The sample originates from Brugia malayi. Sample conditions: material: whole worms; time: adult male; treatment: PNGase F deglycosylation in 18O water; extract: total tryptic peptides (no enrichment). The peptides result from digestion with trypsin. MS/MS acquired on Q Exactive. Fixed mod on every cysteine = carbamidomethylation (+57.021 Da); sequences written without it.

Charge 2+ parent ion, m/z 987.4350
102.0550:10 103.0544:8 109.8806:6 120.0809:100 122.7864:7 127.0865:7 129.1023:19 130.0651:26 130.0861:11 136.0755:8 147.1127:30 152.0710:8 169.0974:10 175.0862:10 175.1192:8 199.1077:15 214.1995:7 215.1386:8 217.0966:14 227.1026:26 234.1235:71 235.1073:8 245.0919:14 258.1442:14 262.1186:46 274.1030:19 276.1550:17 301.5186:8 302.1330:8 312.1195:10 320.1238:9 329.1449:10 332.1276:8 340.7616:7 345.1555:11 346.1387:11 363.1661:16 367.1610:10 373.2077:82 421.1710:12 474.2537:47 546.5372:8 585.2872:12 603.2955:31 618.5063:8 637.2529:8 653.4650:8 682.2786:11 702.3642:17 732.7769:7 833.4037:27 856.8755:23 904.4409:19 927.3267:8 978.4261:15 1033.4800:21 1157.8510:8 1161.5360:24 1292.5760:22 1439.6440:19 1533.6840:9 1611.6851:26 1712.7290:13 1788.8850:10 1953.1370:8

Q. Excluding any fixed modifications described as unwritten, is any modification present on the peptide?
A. No, there is none to report.

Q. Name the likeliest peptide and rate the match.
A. NFTGDFMQEAMVETPEK (high, 99%)

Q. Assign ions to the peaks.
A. 102.06 (E immonium); 120.08 (F immonium); 129.10 (y1-H2O); 130.09 (y1-NH3); 147.11 (y1); 199.11 (int. TP); 227.10 (int. PE); 234.12 (a2); 245.09 (b2-NH3); 258.14 (y2-H2O); 262.12 (b2); 274.10 (int. TGD); 276.16 (y2); 320.12 (int. GDF); 329.14 (int. QEA); 332.13 (int. EAM); 345.16 (b3-H2O); 346.14 (b3-NH3); 363.17 (b3); 373.21 (y3); 421.17 (int. FTGD); 474.25 (y4); 585.29 (y5-H2O); 603.30 (y5); 682.28 (b6); 702.36 (y6); 833.40 (y7); 856.88 (y15²⁺); 904.44 (y8); 978.43 (p-H2O²⁺); 1033.48 (y9); 1161.54 (y10); 1292.58 (y11); 1439.64 (y12); 1611.69 (y14); 1712.73 (y15)